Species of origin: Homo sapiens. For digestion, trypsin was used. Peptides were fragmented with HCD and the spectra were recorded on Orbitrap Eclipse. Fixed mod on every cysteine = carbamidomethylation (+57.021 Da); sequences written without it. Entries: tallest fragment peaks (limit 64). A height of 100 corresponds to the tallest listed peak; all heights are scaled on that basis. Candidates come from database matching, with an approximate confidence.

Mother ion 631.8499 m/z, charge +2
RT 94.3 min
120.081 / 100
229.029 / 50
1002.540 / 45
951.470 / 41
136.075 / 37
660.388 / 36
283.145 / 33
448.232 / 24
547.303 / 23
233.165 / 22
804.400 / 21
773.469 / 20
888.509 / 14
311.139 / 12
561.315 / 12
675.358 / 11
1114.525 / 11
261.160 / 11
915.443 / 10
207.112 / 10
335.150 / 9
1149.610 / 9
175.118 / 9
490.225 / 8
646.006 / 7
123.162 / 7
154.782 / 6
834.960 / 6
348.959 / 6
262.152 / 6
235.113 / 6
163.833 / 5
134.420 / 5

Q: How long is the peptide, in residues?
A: 10 amino acid residues.

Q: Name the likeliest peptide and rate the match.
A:
* LFNDLLVICR (prob. 99%)

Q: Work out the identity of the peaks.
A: 120.081 (F immonium), 175.118 (y1+), 233.165 (a2+), 261.160 (b2+), 335.150 (y2+), 448.232 (y3+), 490.225 (b4+), 547.303 (y4+), 660.388 (y5+), 773.469 (y6+), 888.509 (y7+), 1002.540 (y8+), 1149.610 (y9+)